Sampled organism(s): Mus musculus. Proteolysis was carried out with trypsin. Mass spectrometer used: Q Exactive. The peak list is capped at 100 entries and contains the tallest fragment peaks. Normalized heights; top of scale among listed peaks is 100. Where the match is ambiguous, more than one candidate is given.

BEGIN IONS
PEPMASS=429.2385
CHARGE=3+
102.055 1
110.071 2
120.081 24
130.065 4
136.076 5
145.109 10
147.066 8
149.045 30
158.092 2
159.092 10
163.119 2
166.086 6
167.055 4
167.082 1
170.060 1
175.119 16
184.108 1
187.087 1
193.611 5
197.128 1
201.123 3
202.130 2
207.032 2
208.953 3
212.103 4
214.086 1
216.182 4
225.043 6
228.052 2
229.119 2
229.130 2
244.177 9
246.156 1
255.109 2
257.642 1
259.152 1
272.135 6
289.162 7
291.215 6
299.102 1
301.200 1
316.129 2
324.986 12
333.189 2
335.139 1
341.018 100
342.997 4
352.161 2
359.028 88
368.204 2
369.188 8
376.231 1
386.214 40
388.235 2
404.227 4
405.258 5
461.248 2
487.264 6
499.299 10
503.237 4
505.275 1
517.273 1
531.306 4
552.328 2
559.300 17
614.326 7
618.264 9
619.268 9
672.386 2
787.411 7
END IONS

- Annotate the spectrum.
  102.055 immonium E; 145.109 cleaved tag; 158.092 y1-NH3; 159.092 immonium W; 175.119 y1; 193.611 y3++; 216.182 a1; 244.177 b1; 272.135 y2-NH3; 289.162 y2; 368.204 y3-H2O; 369.188 y3-NH3; 386.214 y3; 499.299 y4; 531.306 a3; 559.300 b3; 614.326 y5; 672.386 b4; 787.411 b5

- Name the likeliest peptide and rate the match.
  (+144.10)-VWELDLPNR 99%